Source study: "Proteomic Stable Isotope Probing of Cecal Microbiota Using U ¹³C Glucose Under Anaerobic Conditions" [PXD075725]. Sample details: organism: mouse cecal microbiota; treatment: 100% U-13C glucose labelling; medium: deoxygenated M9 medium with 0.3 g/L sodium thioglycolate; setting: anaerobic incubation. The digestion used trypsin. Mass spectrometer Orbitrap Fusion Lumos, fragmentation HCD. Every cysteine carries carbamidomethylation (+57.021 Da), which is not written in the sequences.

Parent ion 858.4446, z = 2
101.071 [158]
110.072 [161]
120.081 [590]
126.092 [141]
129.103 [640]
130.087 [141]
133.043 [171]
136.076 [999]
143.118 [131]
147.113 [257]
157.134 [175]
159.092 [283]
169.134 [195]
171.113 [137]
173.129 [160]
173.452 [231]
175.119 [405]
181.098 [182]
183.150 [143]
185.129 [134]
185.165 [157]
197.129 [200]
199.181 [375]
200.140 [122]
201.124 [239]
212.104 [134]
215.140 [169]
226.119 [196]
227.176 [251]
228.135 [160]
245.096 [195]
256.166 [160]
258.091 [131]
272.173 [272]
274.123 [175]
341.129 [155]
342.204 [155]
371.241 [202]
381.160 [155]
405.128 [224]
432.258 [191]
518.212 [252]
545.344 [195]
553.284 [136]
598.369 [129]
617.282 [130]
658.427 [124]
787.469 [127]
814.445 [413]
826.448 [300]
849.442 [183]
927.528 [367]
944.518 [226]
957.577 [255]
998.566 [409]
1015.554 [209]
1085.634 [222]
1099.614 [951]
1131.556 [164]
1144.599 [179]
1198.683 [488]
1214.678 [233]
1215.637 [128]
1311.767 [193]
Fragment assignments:
- 175.119: y(1)
- 272.173: y(2)
- 371.241: y(3)
- 598.369: y(5)
- 814.445: y(7)
- 927.528: y(8)
- 998.566: y(9)
- 1099.614: y(10)
- 1198.683: y(11)
- 1311.767: y(12)
- 245.096: b(2)
- 405.128: b(3)
- 518.212: b(4)
- 617.282: b(5)
- 181.098: b(2)-CH4SO
- 341.129: b(3)-CH4SO
- 553.284: b(5)-CH4SO
- 826.448: precursor-CH4SO(2+)
- 849.442: precursor-H2O(2+)
- 133.043: imm. C(cam)
Peptide: M[+15.9949]PCLVTALSELNVPR
Conf.: 99%
Theoretical neutral mass: 1714.8746 Da
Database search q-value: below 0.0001
Residues whose order the peaks leave open: M1-P2, S9-E10, L11-N12